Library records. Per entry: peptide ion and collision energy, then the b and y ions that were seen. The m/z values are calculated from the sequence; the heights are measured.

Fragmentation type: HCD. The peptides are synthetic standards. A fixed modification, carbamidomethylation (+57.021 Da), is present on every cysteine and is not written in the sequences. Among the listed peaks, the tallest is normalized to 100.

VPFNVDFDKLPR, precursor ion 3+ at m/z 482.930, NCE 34
175.119 76 y1; 197.128 32 b2; 272.172 82 y2; 385.256 55 y3; 388.227 26 y6(2+);
445.740 19 y7(2+); 458.240 15 b4; 495.274 24 y8(2+); 513.351 70 y4; 552.296 46 y9(2+);
625.830 85 y10(2+); 628.378 43 y5; 674.356 13 y11(2+); 775.446 56 y6; 890.473 100 y7;
989.541 44 y8; 1103.584 31 y9; 1250.653 19 y10

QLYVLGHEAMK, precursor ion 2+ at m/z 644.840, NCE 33
147.113 40 y1; 242.150 43 b2; 278.153 16 y2; 336.660 4 y6(2+); 349.190 17 y3;
393.202 10 y7(2+); 405.213 33 b3; 442.737 4 y8(2+); 470.748 4 b8(2+); 478.233 20 y4;
524.268 6 y9(2+); 615.292 21 y5; 672.313 81 y6; 785.397 93 y7; 884.466 59 y8;
1047.529 100 y9; 1142.566 7 b10; 1160.613 5 y10

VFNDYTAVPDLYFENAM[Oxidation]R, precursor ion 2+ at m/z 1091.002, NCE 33
175.119 31 y1; 247.144 17 b2; 361.187 7 b3; 476.214 15 b4; 507.234 7 y4;
636.290 4 y10(2+); 639.277 4 b5; 783.345 8 y6; 811.362 11 b7; 946.409 7 y7;
1059.493 14 y8; 1271.573 100 y10; 1370.641 15 y11; 1441.678 13 y12; 1542.726 13 y13

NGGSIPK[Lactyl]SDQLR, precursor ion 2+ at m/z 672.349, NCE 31
172.072 3 b2; 175.119 25 y1; 288.203 11 y2; 416.262 5 y3; 458.248 41 y7(2+);
514.790 1 y8(2+); 531.289 4 y4; 558.306 1 y9(2+); 618.321 6 y5; 813.410 1 b8;
818.437 4 y6; 915.489 100 y7; 1028.573 4 y8; 1115.605 2 y9; 1169.580 1 b11;
1172.627 1 y10; 1229.648 1 y11

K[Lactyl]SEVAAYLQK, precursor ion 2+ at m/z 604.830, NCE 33
147.113 40 y1; 275.171 55 y2; 288.155 67 b2; 347.200 3 y6(2+); 388.255 64 y3;
417.198 74 b3; 516.266 8 b4; 551.319 42 y4; 587.304 6 b5; 622.356 46 y5;
658.341 14 b6; 693.393 100 y6; 792.461 63 y7; 821.404 9 b7; 921.504 78 y8;
1008.536 95 y9

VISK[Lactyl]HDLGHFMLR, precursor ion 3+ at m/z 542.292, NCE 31
175.119 66 y1; 213.160 25 b2; 288.203 12 y2; 319.187 3 b5(2+); 352.189 16 y5(2+);
380.700 9 y6(2+); 419.243 15 y3; 437.242 5 y7(2+); 500.308 7 b4; 563.285 82 y9(2+);
566.312 14 y4; 663.343 3 y10(2+); 703.371 13 y5; 706.859 100 y11(2+); 725.879 11 b12(2+);
752.394 8 b6; 760.392 14 y6; 763.401 18 y12(2+); 873.476 14 y7; 922.499 4 b8;
988.503 32 y8; 1125.562 8 y9

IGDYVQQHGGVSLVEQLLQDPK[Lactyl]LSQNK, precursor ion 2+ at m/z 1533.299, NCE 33
261.156 9 y2; 476.246 39 y4; 589.330 22 y5; 886.499 100 y7; 941.448 17 b8;
1001.526 24 y8; 1154.559 13 b11

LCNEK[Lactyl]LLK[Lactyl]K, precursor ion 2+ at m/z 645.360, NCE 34
147.113 72 y1; 347.229 85 y2; 460.313 50 y3; 573.397 42 y4; 773.513 46 y5;
902.556 31 y6; 1016.599 100 y7

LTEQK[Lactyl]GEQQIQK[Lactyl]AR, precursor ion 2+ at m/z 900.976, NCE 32
175.119 30 y1; 215.139 9 b2; 246.156 15 y2; 344.182 6 b3; 446.272 20 y3;
472.240 13 b4; 574.331 25 y4; 614.314 3 b10(2+); 665.360 7 y10(2+); 687.415 21 y5;
815.473 28 y6; 858.420 17 b7; 943.532 22 y7; 1072.575 21 y8; 1114.537 1 b9;
1129.596 100 y9; 1329.712 16 y10; 1457.771 7 y11; 1586.813 3 y12